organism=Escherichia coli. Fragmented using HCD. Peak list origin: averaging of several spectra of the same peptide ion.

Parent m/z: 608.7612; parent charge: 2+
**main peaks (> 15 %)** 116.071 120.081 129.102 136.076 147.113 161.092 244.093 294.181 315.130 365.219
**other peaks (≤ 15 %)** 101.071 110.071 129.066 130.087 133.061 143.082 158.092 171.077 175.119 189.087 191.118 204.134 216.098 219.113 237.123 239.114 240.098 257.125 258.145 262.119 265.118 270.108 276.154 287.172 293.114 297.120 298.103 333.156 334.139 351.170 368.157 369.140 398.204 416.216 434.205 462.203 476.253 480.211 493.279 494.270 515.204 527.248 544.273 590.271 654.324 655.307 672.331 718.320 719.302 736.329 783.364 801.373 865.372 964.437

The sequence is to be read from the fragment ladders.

At charge 2+, a precursor m/z of 608.7612 gives a neutral mass of 1215.508 Da.

y ladder (C-terminus first), start = water + proton (19.018):
y1 147.113: +128.095 = K
y2 204.134: +57.021 = G
y3 351.170: +147.036 = M(+15.99)
y4 480.211: +129.041 = E
y6 736.329: +256.118 = a mass that would fit Q + Q
y7 865.372: +129.043 = E
From the final y ion to the full peptide (MH+): 351.14 = a stretch of undetermined residues

These steps get as far as {351.14}E{256.118}EM(ox)GK, leaving the gaps open.

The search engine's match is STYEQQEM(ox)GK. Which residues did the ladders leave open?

STY accounts for the 351.14 gap (calc. 351.143).
QQ accounts for the 256.118 gap (calc. 256.117).
The peptide's calculated mass is 1215.508 Da.

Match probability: 99%
Fragment assignments: 101.071 imm Q, 129.102 y1-H2O, 130.087 y1-NH3, 136.076 imm Y, 147.113 y1, 161.092 a2, 171.077 b2-H2O, 189.087 b2, 204.134 y2, 287.172 y3-CH4SO, 333.156 y3-H2O, 334.139 b3-H2O, 351.170 y3, 416.216 y4-CH4SO, 462.203 y4-H2O, 480.211 y4, 515.204 internal EQQE, 544.273 y5-CH4SO, 672.331 y6-CH4SO, 718.320 y6-H2O, 719.302 b6-H2O, 736.329 y6, 801.373 y7-CH4SO, 865.372 y7, 964.437 y8-CH4SO